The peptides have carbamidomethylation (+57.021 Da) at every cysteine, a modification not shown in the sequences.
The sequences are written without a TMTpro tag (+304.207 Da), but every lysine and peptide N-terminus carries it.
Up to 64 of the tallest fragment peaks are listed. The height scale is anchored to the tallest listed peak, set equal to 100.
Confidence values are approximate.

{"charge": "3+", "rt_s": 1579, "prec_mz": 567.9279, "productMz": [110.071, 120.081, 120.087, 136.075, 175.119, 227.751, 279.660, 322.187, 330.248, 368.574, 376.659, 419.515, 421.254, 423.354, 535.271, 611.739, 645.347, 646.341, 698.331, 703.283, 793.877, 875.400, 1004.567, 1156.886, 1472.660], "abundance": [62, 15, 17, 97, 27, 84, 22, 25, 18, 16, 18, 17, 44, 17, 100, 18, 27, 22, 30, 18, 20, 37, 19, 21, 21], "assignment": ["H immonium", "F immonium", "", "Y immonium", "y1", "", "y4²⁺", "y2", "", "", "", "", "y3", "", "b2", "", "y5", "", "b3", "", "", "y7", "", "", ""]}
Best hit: DDYEDDSHVFR
Estimated probability: 99%
Modified residues: only the fixed ones; Elemental formula: C67[13C]7H105N17[15N]2O27; Theoretical neutral mass: 1700.7603 Da; Error: +0.9 ppm; Bond coverage: 8 of 10; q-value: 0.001; Protein: Intracellular hyaluronan-binding protein 4 (HABP4, Q5JVS0); Species: Homo sapiens; Measured neutral mass: 1700.762 Da; Residues whose order the peaks leave open: D1-D2

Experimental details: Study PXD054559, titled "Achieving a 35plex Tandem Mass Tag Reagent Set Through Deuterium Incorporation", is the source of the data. Sample species: Homo sapiens. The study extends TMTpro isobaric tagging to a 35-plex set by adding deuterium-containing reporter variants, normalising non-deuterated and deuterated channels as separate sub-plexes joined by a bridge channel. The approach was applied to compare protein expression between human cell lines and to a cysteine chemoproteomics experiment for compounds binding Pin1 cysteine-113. Cleaved with trypsin. Fragmented by HCD.